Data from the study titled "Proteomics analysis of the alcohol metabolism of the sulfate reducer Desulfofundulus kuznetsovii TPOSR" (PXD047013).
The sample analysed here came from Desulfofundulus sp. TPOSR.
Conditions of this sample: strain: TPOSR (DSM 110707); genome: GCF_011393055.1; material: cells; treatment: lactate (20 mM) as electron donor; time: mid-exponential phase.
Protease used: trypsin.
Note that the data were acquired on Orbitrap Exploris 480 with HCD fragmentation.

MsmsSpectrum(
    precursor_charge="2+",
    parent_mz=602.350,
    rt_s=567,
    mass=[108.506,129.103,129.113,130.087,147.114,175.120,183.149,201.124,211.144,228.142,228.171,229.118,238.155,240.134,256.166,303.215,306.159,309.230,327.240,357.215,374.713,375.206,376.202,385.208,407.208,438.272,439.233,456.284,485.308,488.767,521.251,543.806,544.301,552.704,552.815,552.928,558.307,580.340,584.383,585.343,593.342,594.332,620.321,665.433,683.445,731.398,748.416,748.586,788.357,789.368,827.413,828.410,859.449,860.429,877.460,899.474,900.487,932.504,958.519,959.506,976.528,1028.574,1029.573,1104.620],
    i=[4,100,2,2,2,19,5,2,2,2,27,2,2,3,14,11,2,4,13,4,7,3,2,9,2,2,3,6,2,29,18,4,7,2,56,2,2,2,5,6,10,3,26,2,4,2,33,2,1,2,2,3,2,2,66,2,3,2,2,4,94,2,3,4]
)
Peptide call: VKVEKVNTMR
Chance of being right: 0.99
Formula: C51H94N16O15S
Calculated mass: 1202.6805 Da
Matched intensity: 71%
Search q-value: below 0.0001
Residues the ladder does not order: none
Peaks accounted for: 175.120 y1, 306.159 y2, 407.208 y3, 521.251 y4, 620.321 y5, 748.416 y6, 374.713 y6^2, 877.460 y7, 439.233 y7^2, 976.528 y8, 488.767 y8^2, 1104.620 y9, 552.815 y9^2, 228.171 b2, 327.240 b3, 456.284 b4, 584.383 b5, 683.445 b6, 1029.573 b9, 859.449 y7-H2O, 860.429 y7-NH3, 958.519 y8-H2O, 959.506 y8-NH3, 543.806 y9-H2O^2, 544.301 y9-NH3^2, 211.144 b2-NH3, 309.230 b3-H2O, 438.272 b4-H2O, 665.433 b6-H2O, 593.342 precursor-H2O^2, 201.124 internal VE-CO, 229.118 internal VE, 357.215 internal KVE, 485.308 internal KVEK, 129.113 immonium R